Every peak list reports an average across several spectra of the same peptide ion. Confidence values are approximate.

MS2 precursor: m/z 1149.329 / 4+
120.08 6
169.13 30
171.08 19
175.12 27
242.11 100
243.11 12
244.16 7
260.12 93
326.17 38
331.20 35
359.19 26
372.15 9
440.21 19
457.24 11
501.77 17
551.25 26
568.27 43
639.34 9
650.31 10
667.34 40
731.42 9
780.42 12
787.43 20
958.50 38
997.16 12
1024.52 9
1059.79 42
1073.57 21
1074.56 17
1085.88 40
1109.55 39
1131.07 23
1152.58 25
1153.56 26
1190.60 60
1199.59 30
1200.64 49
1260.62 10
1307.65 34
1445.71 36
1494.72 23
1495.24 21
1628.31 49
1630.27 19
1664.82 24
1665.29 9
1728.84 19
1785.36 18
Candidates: {"TSAVPVEN[Deamidated]QVIEAPAVVFESQHDVMPAFEAGLLDRDC[Carbamidomethyl]VVVVR": "good, 85%"}
Modifications: deamidation on N8 and carbamidomethylation on C37
Chemical formula: C202H321N53O65S2
Theoretical neutral mass: 4593.2884 Da
Bonds covered: 13 of 41
Protein: Phosphogluconate dehydratase (edd, P0ADF6)
Taxon: Escherichia coli
Order taken from the database: T1-A3, P5-I11, P14-V16, V17-Q21, V24-M25, P26-D34, R35-D36, C37-V41
Identified fragments: 242.11 b3-H2O, 260.12 b3, 1190.60 y21-H2O 2+, 1628.31 y29 2+, 1085.88 y29 3+, 1109.55 y30 3+, 326.17 internal-PVE, 958.50 y17 2+, 1445.71 y39 3+, 331.20 a4, 1199.59 y21 2+, 175.12 y1, 359.19 b4, 1152.58 y31 3+, 1131.07 y20 2+, 1494.72 y26 2+, 1495.24 y26 2+ iso1, 1073.57 y19 2+, 171.08 b2-H2O, 501.77 y8 2+, 639.34 y17 3+, 731.42 y6, 120.08 F immonium

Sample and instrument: The material is from Escherichia coli. How were the ions fragmented? By HCD.